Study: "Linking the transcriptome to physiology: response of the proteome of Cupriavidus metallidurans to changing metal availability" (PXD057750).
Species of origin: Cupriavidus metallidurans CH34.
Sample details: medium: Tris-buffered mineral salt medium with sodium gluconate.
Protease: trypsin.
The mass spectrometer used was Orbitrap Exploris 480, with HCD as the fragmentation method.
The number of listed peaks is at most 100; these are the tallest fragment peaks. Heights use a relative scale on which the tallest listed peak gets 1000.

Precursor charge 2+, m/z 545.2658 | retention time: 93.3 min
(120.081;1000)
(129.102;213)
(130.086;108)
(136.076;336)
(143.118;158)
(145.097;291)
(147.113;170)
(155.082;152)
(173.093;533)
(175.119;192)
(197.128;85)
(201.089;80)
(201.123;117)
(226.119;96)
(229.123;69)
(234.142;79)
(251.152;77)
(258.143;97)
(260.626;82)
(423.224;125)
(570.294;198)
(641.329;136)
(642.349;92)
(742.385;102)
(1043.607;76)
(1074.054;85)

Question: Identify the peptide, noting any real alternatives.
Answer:
1) EAFTAFFEK - 0.99

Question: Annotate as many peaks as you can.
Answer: F immonium 120.081; y1-H2O 129.102; y1-NH3 130.086; y1 147.113; a2 173.093; b2 201.089; y2-H2O 258.143; y3 423.224; y4 570.294; y5 641.329; y6 742.385

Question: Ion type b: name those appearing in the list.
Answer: b2.